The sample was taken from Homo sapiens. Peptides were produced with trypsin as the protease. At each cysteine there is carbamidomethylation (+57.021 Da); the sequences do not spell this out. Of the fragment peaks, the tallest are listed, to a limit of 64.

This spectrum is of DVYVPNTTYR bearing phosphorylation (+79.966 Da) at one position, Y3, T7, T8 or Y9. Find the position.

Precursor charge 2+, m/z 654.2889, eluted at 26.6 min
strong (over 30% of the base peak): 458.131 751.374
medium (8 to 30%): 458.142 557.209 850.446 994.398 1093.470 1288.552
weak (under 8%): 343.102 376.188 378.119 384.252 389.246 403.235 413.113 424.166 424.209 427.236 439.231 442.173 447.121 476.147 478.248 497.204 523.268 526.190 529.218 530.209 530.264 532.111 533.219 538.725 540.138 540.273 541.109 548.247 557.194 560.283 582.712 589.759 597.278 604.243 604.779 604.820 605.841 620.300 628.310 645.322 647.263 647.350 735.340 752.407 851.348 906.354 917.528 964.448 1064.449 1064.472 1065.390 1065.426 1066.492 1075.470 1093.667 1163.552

The modification is placed on Y3, which gives DVY[Phospho]VPNTTYR. The evidence from b3+ at 458.131, y6+ at 751.374 and y7+ at 850.446 fits Y3 and not T7. A modification at Y3 accounts for b3+ at 458.131, y6+ at 751.374 and y7+ at 850.446, whereas one at T8 does not. A fit to b3+ at 458.131, y6+ at 751.374 and y7+ at 850.446 is obtained with Y3 and not with Y9.

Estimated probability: 99%
What each peak is: 439.23: y3+, 540.27: y4+, 751.37: y6+, 376.19: y6++, 850.45: y7+, 1093.47: y8+, 458.13: b3+, 557.19: b4+, 1075.47: y8-H2O+, 538.73: y8-NH3++, 851.35: b7-H2O+, 343.10: int(VY[Phospho]), 442.17: int(VY[Phospho]V)